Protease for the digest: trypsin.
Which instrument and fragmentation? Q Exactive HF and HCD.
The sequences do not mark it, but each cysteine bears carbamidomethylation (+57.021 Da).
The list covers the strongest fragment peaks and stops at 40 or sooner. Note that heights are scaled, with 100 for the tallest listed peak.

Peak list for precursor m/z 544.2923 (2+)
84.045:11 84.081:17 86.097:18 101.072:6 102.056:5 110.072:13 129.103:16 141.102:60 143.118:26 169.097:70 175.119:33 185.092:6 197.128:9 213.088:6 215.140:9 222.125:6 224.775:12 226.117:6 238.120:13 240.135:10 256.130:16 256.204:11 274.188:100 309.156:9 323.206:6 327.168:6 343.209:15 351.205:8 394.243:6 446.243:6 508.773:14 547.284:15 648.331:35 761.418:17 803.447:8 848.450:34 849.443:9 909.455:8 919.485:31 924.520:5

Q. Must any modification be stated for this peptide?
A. Modifications to report: none.

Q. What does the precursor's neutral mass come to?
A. 1086.570 Da, found by subtracting 1.00728 from the m/z and multiplying the difference by 2.

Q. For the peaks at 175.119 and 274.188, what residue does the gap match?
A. A difference of 99.069 is observed; it matches valine (V), residue mass 99.068.

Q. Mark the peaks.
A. 274.188 = y2, 169.097 = b2, 141.102 = a2, 648.331 = y6, 848.450 = y8, 175.119 = y1, 919.485 = y9, 86.097 = imm. L/I, 761.418 = y7, 256.130 = internal PAS, 547.284 = y5, 508.773 = y10++, 238.120 = internal PAS-H2O, 240.135 = b3, 197.128 = internal LT-H2O, 309.156 = b4-H2O, 215.140 = internal LT, 222.125 = b3-H2O, 327.168 = b4

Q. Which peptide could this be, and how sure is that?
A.
1) APASLTTGDVR	0.99

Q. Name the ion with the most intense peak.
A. m/z 274.188 is assigned as y2, that is, the last 2 residues (VR), charge 1+.